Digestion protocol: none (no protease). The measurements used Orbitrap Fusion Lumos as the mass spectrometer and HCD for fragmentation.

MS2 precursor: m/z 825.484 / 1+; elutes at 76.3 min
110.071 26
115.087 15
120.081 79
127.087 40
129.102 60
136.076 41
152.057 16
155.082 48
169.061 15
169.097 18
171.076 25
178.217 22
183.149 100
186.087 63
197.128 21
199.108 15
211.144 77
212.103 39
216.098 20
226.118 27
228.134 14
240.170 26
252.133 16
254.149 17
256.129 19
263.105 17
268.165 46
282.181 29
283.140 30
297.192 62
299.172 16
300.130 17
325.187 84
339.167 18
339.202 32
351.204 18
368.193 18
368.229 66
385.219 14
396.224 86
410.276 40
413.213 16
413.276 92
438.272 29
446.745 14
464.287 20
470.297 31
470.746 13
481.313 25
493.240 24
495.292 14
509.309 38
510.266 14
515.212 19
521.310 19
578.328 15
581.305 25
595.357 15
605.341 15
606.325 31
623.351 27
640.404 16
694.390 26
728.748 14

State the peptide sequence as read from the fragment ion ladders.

At charge 1+, a precursor m/z of 825.484 gives a neutral mass of 824.477 Da.

We read the y series from the C-terminus, starting from water plus a proton (19.018):
y ion 413.276: +394.258 = an unresolved gap
y ion 470.297: +57.021 = G
y ion 640.404: +170.107 = a gap that could be A + V, or G + L/I
The whole peptide (MH+) lies 185.08 above the last y ion, matching a gap that could be A + N, or G + Q

b-ion ladder, read starting at the N-terminus, from a single proton (1.007):
b2 186.087: +185.080 = a gap that could be A + N, or G + Q
b3 299.172: +113.085 = L/I
b ion 413.213: +114.041 = maybe N, or G + G
b ion 510.266: +97.053 = P
b ion 623.351: +113.085 = L/I
b ion 694.390: +71.039 = A
The whole peptide (MH+ - H2O) lies 113.08 above the last b ion, matching L/I

Given the precursor mass, the b ion at 299.172 and the y ion at 470.297 break bonds that are 57.02 apart: G

Together the steps give (185.080 Da)LGGPLAL, with each open stretch written as its mass. Each L may be isoleucine.

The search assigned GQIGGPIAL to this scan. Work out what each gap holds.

- GQ: calculated 185.080, observed 185.080
Calculated mass 824.476 Da; observed 824.477 Da.

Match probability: 95%
Identified fragments:
186.087 → b2
299.172 → b3
339.167 → b4-NH3
385.219 → a5
413.213 → b5
413.276 → y4
470.297 → y5
493.240 → b6-NH3
510.266 → b6
595.357 → a7
605.341 → b7-H2O
606.325 → b7-NH3
623.351 → b7
640.404 → y7
694.390 → b8